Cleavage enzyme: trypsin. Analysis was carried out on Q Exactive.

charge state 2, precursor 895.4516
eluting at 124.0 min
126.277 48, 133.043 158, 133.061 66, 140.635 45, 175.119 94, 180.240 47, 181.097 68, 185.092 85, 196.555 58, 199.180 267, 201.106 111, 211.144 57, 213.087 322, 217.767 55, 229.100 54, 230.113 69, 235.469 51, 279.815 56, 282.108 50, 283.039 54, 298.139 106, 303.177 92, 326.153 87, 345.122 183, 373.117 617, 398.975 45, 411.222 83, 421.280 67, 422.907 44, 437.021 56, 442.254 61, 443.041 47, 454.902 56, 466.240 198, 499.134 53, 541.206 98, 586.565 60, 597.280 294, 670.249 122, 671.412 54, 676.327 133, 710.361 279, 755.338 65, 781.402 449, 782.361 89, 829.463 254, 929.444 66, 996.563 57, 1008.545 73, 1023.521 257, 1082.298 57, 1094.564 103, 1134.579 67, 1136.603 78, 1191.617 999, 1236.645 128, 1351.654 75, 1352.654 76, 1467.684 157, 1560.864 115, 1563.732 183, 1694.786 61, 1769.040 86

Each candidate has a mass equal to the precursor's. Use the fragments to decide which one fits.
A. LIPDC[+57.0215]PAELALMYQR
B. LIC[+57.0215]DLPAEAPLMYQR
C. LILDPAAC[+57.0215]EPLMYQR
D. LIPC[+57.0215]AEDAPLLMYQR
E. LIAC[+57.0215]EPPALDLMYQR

LIPDC[+57.0215]PAELALMYQR (A). Matching the b and y ions to the spectrum gives 13 for A, 7 for B, 7 for C, 7 for D and 8 for E.

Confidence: 99%
Marked peaks: y1 +R 175.119; y2 +Q 303.177; y3 +Y 466.240; y4 +M 597.280; y5 +L 710.361; y6 +A 781.402; y8 +EL 1023.521; y9 +A 1094.564; y10 +P 1191.617; y11 +C[+57.0215] 1351.654; y11^2 676.327; y13 +PD 1563.732; y13^2 782.361; a2 199.180; int PD-CO 185.092; int IP 211.144; int PD 213.087; int PAE 298.139; int PDC[+57.0215] 373.117; int PAEL 411.222; int PDC[+57.0215]PA 541.206; int PDC[+57.0215]PAE 670.249; imm(C(cam)) 133.043; y11 M+1 1352.654